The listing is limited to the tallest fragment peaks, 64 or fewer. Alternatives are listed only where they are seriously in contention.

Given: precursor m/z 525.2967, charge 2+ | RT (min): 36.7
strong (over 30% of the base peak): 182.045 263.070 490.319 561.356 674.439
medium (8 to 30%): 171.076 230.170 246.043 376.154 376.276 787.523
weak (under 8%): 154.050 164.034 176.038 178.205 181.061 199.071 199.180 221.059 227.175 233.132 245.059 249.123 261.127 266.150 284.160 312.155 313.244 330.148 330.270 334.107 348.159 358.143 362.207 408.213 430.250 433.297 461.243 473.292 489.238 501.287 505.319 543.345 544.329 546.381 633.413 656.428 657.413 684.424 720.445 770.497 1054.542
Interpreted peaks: y1 376.276, y2 433.297, y3 561.356, y4 674.439, b3 376.154, b4 489.238, y3-H2O 543.345, y3-NH3 544.329, y4-H2O 656.428, y4-NH3 657.413, b3-CH4SO 312.155, b3-H2O 358.143, a3 348.159, a4 461.243, intact tag 230.170
Proposed peptide: [Acetyl]-M[Oxidation]SVLQGK[TMT6plex]
Probability: 99%
Chemical formula: C42[13C]4H81N10[15N]O14S
Calculated monoisotopic mass: 1048.5790 Da
Precursor mass error: -0.1 ppm
Share of listed intensity explained: 46%
Cleavages seen: 4 of 6

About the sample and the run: Species: Mus musculus. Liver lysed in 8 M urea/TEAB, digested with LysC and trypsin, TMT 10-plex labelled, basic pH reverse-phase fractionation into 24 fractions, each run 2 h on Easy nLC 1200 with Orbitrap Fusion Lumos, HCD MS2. Sample details: run type: fraction series; material: liver; genotype: Hlcs floxed; time: 24 h fasted; tmt mix: eGFP-injected control and iCre-injected Hlcs liver knockout; fraction: 23. Digestion of the proteins employed trypsin. Instrument: Orbitrap Fusion Lumos (fragmentation by HCD).